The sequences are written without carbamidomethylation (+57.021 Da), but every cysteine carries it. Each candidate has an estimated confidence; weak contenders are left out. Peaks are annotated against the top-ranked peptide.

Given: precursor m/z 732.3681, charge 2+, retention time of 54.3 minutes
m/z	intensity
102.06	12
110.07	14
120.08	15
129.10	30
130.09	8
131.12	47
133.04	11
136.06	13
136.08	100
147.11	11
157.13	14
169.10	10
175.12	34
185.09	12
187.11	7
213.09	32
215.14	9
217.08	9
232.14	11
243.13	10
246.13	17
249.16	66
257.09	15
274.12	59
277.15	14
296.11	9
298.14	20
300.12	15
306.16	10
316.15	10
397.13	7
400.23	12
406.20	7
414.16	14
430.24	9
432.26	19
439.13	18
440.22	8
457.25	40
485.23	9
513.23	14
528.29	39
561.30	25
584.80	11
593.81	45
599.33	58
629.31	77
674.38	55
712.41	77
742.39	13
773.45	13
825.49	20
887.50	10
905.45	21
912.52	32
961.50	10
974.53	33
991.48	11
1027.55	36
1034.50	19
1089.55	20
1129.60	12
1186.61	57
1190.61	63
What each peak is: 133.04 (imm C(cam)), 136.08 (imm Y), 175.12 (y1), 246.13 (a2), 274.12 (b2), 298.14 (internal DSI-H2O), 316.15 (internal DSI), 400.23 (y4), 439.13 (internal CYD), 440.22 (y5-NH3), 457.25 (y5), 528.29 (y6), 599.33 (y7), 712.41 (y8), 825.49 (y9), 912.52 (y10), 1027.55 (y11), 1190.61 (y12)
Leading candidate: LCYDSILAAGPGAR [confident]
Modifications: only the fixed ones
Chemical formula: C63H102N18O20S
Monoisotopic mass: 1462.7238 Da
Cleavages seen: 10 of 13
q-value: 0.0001

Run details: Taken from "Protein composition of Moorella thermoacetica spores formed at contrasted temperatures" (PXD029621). Derived from Moorella thermoacetica ATCC 39073. Experimental condition: strain: ATCC 39073; material: spores; treatment: sporulation at 55 °C; medium: meat liver agar; extract: total spore protein extract. Enzymatic digestion was performed using trypsin. Acquisition details: instrument Exactive Plus, fragmentation HCD.